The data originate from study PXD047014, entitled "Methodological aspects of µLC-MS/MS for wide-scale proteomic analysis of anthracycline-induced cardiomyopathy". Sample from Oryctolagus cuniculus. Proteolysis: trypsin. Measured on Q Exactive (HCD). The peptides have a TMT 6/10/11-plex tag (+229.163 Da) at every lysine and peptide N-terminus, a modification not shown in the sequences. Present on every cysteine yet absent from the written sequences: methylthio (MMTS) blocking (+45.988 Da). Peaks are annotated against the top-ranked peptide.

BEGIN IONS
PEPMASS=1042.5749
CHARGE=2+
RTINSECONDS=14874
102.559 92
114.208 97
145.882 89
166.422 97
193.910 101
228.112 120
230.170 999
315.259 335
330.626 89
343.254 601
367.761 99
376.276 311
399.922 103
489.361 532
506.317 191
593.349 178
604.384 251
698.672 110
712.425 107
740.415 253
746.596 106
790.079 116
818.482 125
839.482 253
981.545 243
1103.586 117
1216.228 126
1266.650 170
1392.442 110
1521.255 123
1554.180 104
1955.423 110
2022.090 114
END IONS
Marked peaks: 376.28: y1 +K | 489.36: y2 +L | 604.38: y3 +D | 818.48: y5 +VD | 981.55: y6 +Y | 343.25: b1 +L | 506.32: b2 +Y | 593.35: b3 +S | 740.42: b4 +F | 839.48: b5 +V | 1103.59: b7 +TY | 1266.65: b8 +Y | 315.26: a1 | 712.43: a4 | 230.17: tag ion
Putative peptide: LYSFVTYYVDDLK (high, 99%)
Calculated monoisotopic mass: 2083.1283 Da
Precursor error: +3.3 ppm
Intensity explained: 71%
Bonds covered: 10 of 12
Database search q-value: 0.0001
Protein match: Myomesin-1 (MYOM1, A0A5F9DAG5)
Species: Oryctolagus cuniculus